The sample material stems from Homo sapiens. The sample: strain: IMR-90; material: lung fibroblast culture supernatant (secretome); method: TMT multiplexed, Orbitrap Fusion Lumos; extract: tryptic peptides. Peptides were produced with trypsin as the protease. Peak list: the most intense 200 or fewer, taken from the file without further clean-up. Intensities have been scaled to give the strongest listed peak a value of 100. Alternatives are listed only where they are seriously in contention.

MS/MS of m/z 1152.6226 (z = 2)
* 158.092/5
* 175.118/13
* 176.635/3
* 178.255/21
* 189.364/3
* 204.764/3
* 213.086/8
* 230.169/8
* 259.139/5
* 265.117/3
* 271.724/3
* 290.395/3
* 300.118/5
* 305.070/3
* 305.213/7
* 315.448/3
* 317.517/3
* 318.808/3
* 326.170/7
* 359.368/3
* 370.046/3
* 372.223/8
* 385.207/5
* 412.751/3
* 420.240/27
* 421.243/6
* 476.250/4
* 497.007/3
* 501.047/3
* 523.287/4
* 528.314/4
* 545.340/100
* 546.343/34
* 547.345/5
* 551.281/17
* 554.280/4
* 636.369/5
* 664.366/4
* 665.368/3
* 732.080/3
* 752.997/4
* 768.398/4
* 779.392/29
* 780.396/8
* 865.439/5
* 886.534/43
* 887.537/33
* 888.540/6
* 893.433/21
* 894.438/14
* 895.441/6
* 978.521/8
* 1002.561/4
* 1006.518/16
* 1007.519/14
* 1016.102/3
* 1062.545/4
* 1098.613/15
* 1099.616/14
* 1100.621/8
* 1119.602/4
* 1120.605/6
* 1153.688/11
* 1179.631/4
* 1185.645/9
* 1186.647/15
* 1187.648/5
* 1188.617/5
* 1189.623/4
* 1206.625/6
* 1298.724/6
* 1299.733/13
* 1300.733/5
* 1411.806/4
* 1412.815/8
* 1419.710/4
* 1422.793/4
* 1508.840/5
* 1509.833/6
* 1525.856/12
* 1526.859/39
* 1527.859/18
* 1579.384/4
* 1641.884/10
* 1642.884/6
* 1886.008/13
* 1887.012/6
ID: [TMTpro]-DMIDNLLSPDLIDGVLTR
ID confidence: 99%
PTMs: a TMTpro tag on the N-terminus
Elemental formula: C94[13C]7H171N23[15N]2O33S
Calculated mass: 2303.2367 Da
Error: -2.6 ppm
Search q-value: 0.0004
Stretches of unproven order: P9-D10, L11-D13, G14-T17
What each peak is: 158.092: y1-17 | 175.118: y1 | 213.086: int PD | 259.139: y2-17 | 300.118: int SPD | 305.213: whole tag | 326.170: int PDL | 372.223: y3-17 | 385.207: int IDGV | 420.240: b1 | 421.243: b1 isotope | 523.287: a2 | 528.314: y5-17 | 545.340: y5 | 546.343: y5 isotope | 547.345: y5 2nd isotope | 551.281: b2 | 554.280: int PDLID | 636.369: a3 | 664.366: b3 | 665.368: b3 isotope | 779.392: b4 | 780.396: b4 isotope | 865.439: a5 | 886.534: y8 | 887.537: y8 isotope | 888.540: y8 2nd isotope | 893.433: b5 | 894.438: b5 isotope | 895.441: b5 2nd isotope | 978.521: a6 | 1006.518: b6 | 1007.519: b6 isotope | 1098.613: y10 | 1099.616: y10 isotope | 1100.621: y10 2nd isotope | 1119.602: b7 | 1185.645: y11 | 1188.617: b8-18 | 1189.623: b8-18 isotope | 1206.625: b8 | 1298.724: y12 | 1411.806: y13 | 1508.840: y14-17 | 1509.833: y14-17 isotope | 1525.856: y14